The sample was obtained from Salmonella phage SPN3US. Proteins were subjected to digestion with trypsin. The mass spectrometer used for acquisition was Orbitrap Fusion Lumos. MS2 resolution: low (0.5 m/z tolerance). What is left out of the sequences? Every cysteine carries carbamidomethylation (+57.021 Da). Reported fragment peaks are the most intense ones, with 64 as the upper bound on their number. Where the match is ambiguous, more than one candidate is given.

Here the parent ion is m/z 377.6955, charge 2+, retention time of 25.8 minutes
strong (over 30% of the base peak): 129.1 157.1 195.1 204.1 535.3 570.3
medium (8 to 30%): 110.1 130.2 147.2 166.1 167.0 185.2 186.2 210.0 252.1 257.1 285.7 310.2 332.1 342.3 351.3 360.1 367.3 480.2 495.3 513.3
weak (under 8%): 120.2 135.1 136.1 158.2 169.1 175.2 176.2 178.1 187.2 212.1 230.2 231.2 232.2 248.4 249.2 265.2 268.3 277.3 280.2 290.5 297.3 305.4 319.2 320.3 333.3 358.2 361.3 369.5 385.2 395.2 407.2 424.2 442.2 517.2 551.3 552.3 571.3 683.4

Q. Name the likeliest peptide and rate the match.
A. ALGHGDGK, probability 0.99

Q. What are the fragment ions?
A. 157.1 [a2], 204.1 [y2], 570.3 [y6], 129.1 [y1-H2O], 285.7 [y6^2+], 185.2 [b2], 513.3 [y5], 110.1 [imm. H], 257.1 [y5^2+], 147.2 [y1], 342.3 [y7^2+], 351.3 [a4], 552.3 [y6-H2O], 551.3 [b6], 683.4 [y7], 319.2 [y3], 358.2 [y4-H2O], 571.3 [y6 M+1]

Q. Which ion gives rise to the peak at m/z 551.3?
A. mz=551.3; ion=b6; description=the first 6 residues (ALGHGD), charge 1+

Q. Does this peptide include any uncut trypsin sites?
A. No, none.

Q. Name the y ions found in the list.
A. y1, y2, y3, y5, y6 and y7.